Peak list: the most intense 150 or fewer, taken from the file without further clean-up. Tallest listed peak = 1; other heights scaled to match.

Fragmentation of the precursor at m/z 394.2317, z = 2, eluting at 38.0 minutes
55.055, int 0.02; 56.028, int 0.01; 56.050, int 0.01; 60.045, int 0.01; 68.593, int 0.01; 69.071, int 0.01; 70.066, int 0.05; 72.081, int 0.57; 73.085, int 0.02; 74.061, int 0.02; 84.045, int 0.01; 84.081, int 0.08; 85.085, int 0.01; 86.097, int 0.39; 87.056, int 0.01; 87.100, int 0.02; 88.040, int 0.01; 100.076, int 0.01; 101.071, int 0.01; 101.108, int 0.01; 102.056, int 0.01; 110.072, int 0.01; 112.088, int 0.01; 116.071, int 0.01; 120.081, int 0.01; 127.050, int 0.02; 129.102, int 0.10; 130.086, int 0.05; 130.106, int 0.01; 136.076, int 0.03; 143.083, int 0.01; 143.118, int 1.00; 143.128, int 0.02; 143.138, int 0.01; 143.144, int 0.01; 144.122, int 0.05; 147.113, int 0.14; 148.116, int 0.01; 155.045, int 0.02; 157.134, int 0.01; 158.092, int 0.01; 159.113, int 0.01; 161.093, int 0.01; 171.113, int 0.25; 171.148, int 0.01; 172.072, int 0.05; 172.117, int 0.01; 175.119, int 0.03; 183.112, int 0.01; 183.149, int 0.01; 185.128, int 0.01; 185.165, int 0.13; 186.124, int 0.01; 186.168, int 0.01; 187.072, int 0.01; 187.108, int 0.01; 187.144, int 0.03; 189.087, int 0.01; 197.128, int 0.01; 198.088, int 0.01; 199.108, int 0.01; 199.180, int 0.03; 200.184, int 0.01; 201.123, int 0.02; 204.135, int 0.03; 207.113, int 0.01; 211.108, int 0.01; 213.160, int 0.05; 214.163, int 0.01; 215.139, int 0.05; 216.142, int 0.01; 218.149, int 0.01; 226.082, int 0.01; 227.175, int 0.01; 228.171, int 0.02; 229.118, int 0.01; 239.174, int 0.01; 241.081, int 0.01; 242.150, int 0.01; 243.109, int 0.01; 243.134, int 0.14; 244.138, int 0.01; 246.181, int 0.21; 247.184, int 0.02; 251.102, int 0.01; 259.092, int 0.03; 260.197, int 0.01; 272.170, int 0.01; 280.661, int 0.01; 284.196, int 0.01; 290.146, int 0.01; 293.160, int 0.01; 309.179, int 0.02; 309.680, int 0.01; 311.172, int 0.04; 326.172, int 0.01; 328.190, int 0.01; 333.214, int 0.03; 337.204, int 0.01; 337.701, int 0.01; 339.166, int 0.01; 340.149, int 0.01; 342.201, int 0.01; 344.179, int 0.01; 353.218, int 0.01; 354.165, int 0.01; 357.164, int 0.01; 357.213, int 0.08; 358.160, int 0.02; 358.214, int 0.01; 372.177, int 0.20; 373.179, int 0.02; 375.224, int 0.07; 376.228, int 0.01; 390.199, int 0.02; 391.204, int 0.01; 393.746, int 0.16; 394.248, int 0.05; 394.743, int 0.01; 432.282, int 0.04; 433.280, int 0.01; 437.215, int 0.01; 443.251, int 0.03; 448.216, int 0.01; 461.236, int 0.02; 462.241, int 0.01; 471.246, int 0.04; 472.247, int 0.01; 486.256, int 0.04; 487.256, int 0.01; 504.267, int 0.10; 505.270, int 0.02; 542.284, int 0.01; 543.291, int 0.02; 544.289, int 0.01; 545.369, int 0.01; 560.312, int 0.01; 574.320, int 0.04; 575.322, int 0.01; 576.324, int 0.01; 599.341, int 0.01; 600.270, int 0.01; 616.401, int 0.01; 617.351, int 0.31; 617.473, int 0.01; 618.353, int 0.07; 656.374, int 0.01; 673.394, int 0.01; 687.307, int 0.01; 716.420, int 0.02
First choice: AVLEEVK
Certainty: very high
Could also be: none close
PTMs: none
Elemental formula: C35H62N8O12
Mass error: +0.2 ppm
Matched intensity: 77%
Source protein: Elongation factor G (fusA, D8E063)
Residues: 692-698
Organism: Segatella baroniae
Precursor neutral mass: 786.449 Da
Assigned peaks: 143.12 is a2; 72.08 is Imm-V; 86.10 is Imm-L/I; 617.35 is y5; 171.11 is b2; 246.18 is y2; 372.18 is internal LEE; 147.11 is y1; 243.13 is internal LE; 185.17 is internal VL-CO; 504.27 is y4; 129.10 is y1-H2O; 357.21 is y3-H2O; 84.08 is Imm-K-NH3; 375.22 is y3; 618.35 is y5+i; 130.09 is y1-NH3; 215.14 is internal LE-CO; 213.16 is internal VL; 486.26 is y4-H2O; 471.25 is internal VLEE; 259.09 is internal EE; 228.17 is y2-H2O; 87.10 is Imm-L/I+i; 373.18 is internal LEE+i; 201.12 is internal EV-CO; 309.18 is y5^2; 505.27 is y4+i; 358.16 is internal EEV; 73.09 is Imm-V+i; 247.18 is y2+i; 716.42 is y6; 84.05 is Imm-E-H2O; 172.12 is b2+i; 229.12 is internal EV; 186.17 is internal VL-CO+i; 244.14 is internal LE+i; 376.23 is y3+i; 358.21 is y3-H2O+i; 542.28 is b5; 102.06 is Imm-E; 284.20 is b3; 309.68 is y5^2+i; 472.25 is internal VLEE+i; 148.12 is y1+i; 130.11 is y1-H2O+i; 342.20 is internal VLE; 340.15 is internal EEV-H2O; 599.34 is y5-H2O; 487.26 is y4-H2O+i; 241.08 is internal EE-H2O; 85.09 is Imm-K-NH3+i; 214.16 is internal VL+i; 354.17 is internal LEE-H2O; 216.14 is internal LE-CO+i; 101.11 is Imm-K; 211.11 is internal EV-H2O

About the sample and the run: Organism: Segatella baroniae B14. Conditions of this sample: strain: B14; material: cells; medium: M2-B. Peptides were produced with trypsin as the protease. Instrument = Q Exactive HF; fragmentation = HCD.